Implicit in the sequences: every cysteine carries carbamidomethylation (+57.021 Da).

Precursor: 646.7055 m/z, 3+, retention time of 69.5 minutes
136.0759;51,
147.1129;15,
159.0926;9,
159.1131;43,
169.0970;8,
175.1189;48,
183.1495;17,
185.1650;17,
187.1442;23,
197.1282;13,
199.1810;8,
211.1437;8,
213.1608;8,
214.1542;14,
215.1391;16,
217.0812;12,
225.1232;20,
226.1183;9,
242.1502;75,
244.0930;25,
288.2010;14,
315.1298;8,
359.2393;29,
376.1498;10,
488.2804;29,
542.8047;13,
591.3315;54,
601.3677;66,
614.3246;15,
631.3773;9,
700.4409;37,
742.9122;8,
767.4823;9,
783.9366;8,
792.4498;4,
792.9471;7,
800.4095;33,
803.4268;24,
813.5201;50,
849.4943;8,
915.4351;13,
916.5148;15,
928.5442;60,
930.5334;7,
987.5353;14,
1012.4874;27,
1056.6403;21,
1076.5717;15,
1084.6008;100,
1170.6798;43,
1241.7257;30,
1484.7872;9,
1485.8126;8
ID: IQIVNEANKDLVIEALR
ID confidence: 0.99
Modified residues: none
Molecular formula: C85H148N24O27
Intensity explained: 50%
Bonds covered: 14 of 16
Observed mass: 1937.095 Da
Order not fixed by the main ion series: I1-Q2, N5-E6
Interpreted peaks: 175.1189 (y1); 185.1650 (int(IV-CO)); 213.1608 (int(IV)); 214.1542 (a2); 225.1232 (b2-NH3); 242.1502 (b2); 244.0930 (int(NE)); 288.2010 (y2); 315.1298 (int(NEA)); 359.2393 (y3); 488.2804 (y4); 601.3677 (y5); 700.4409 (y6); 742.9122 (y13(2+)); 783.9366 (y14-NH3(2+)); 792.4498 (y14(2+)); 813.5201 (y7); 928.5442 (y8); 1056.6403 (y9); 1170.6798 (y10); 1241.7257 (y11); 1484.7872 (y13)

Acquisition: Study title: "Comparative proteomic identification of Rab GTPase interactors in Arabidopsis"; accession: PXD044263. Organism(s): Arabidopsis thaliana. Peptides were generated by digestion with trypsin. Instrument: Q Exactive.